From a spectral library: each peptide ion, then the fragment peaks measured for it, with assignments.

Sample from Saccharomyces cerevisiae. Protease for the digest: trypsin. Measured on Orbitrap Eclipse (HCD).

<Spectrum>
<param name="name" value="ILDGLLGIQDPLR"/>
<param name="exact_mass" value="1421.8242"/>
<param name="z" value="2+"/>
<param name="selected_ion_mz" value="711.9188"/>
<mz>173.128 175.118 176.133 181.622 181.642 183.149 197.128 199.180 199.868 202.126 227.175 229.332 234.351 276.156 284.195 286.139 342.200 371.233 381.208 385.254 399.223 424.196 467.289 481.722 484.318 500.284 512.307 537.273 620.310 628.338 656.368 690.318 734.395 741.419 755.441 790.418 798.445 804.397 856.482 895.233 911.528 981.446 1024.616 1081.626 1094.538 1177.565 1195.582 1196.659 1198.681 1308.663</mz>
<I>8 6 4 8 22 7 7 29 4 5 12 4 4 4 6 24 8 5 6 39 32 4 6 6 36 5 17 11 7 21 12 12 6 15 6 4 100 5 9 5 73 10 8 22 5 7 5 56 5 18</I>
<label>"" "y1" "" "" "" "" "" "a2" "" "" "b2" "" "" "" "int. GLL" "int. LDG" "b3" "" "b4-H2O" "y3" "b4" "" "" "" "" "y4" "b5" "" "" "y5" "" "" "" "y6" "" "" "y7" "" "" "" "y8" "" "y9" "y10" "" "" "" "y11" "" ""</label>
</Spectrum>
Reliability: 99%

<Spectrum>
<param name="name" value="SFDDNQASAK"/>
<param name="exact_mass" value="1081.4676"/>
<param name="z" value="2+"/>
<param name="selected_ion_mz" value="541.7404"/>
<mz>159.076 171.148 175.118 181.635 185.092 199.144 207.112 218.150 228.095 235.107 239.114 242.111 251.102 259.140 262.151 301.251 305.181 353.146 376.220 381.214 442.164 454.216 491.241 496.238 515.237 517.272 524.240 532.753 533.245 544.199 618.320 621.250 625.291 680.334 685.278 696.316 716.359 733.344 767.366 824.388 831.357 844.413 848.371 854.388 883.309 925.438 935.412 955.442 1780.932</mz>
<I>5 12 6 15 5 7 100 6 7 17 15 7 5 7 7 5 11 8 10 9 6 18 7 7 10 73 12 6 44 6 17 6 9 21 7 17 12 22 18 38 7 28 98 19 21 8 6 8 6</I>
<label>"" "" "" "" "" "" "a2" "y2" "" "b2" "" "" "" "" "" "" "y3" "" "y4" "" "" "" "" "" "" "" "" "" "" "" "y6" "" "" "" "" "" "" "y7" "" "" "" "" "y8" "" "" "" "" "" ""</label>
</Spectrum>
Reliability: 99%